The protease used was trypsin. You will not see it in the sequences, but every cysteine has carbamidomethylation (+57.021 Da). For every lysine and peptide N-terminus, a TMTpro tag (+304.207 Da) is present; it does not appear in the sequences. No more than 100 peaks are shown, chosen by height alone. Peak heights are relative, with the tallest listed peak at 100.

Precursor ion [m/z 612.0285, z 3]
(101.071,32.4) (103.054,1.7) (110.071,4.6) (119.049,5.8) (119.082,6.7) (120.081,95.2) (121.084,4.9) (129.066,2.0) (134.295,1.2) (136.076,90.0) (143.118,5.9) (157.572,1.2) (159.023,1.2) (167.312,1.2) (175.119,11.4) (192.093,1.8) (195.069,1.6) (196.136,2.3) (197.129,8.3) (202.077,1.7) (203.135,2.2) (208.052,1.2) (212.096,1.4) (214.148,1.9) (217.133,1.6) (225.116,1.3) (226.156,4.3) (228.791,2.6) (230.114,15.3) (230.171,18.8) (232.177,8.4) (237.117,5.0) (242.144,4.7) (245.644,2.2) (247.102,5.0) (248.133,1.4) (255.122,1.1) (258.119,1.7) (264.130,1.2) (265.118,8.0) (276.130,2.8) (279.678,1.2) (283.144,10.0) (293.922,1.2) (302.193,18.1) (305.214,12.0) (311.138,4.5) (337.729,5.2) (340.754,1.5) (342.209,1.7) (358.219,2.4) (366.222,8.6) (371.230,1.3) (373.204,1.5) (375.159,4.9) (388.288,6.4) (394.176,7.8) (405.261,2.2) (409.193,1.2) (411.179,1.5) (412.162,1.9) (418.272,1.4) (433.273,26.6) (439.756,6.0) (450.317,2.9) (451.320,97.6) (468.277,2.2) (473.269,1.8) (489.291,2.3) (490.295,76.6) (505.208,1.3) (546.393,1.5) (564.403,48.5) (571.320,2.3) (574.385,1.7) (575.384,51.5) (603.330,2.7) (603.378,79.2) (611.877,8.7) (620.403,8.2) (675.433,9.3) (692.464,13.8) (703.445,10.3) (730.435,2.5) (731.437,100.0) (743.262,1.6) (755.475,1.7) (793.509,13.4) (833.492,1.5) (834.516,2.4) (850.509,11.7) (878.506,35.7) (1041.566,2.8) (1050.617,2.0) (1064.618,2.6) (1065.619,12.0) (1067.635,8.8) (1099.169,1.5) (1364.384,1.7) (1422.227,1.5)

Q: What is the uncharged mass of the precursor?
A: Result 1833.064 Da; calc: (m/z − 1.00728) × 3.

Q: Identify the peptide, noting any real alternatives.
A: QGIQFYTQLK
Probability: 0.99

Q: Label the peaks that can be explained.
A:
101.071  imm Q
120.081  imm F
121.084  imm F iso1
136.076  imm Y
230.114  internal-TQ
265.118  internal-YT
283.144  internal-FY-CO
305.214  whole tag
311.138  internal-FY
433.273  b(1)
451.320  y(1)
473.269  b(2)-NH3
490.295  b(2)
546.393  y(2)-H2O
564.403  y(2)
575.384  a(3)
603.378  b(3)
675.433  y(3)-NH3
692.464  y(3)
703.445  a(4)
731.437  b(4)
793.509  y(4)
850.509  a(5)
878.506  b(5)
1041.566  b(6)

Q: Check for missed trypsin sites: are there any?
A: No, none.

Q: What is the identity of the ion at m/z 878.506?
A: m/z 878.506 is identified as b(5), representing the first 5 residues (QGIQF), charge 1+.

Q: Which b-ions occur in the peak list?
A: b1, b2, b3, b4, b5 and b6.